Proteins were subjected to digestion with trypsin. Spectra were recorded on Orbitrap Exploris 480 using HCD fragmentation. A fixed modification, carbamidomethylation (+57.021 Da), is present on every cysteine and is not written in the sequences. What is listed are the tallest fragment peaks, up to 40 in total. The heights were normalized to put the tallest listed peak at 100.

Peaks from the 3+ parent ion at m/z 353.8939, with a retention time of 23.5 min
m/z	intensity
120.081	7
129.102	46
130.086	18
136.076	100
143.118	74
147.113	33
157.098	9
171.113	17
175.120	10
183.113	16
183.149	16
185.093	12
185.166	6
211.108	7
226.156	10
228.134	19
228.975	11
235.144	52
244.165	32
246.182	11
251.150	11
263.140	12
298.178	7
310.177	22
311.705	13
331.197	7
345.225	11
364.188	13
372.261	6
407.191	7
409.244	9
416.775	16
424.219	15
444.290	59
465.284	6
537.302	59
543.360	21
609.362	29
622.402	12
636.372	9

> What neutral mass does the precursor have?
(m/z − 1.00728) × 3 = 1058.660 Da.

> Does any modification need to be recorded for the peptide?
Negative.

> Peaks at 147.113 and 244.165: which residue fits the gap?
For a gap of 97.052, the match is proline (P), with residue mass 97.053.

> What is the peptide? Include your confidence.
1. LNPLHLKPK [confident]

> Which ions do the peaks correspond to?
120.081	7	n/a
129.102	46	y1-H2O+
130.086	18	y1-NH3+
136.076	100	n/a
143.118	74	n/a
147.113	33	y1+
157.098	9	n/a
171.113	17	n/a
175.120	10	n/a
183.113	16	n/a
183.149	16	n/a
185.093	12	n/a
185.166	6	n/a
211.108	7	b2-NH3+
226.156	10	y2-H2O+
228.134	19	b2+
228.975	11	n/a
235.144	52	n/a
244.165	32	y2+
246.182	11	n/a
251.150	11	n/a
263.140	12	n/a
298.178	7	n/a
310.177	22	n/a
311.705	13	y5++
331.197	7	n/a
345.225	11	n/a
364.188	13	n/a
372.261	6	y3+
407.191	7	n/a
409.244	9	n/a
416.775	16	y7++
424.219	15	n/a
444.290	59	n/a
465.284	6	y8-NH3++
537.302	59	n/a
543.360	21	n/a
609.362	29	n/a
622.402	12	y5+
636.372	9	n/a

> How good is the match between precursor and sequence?
The theoretical m/z is 353.8940, which gives an error of -0.2 ppm.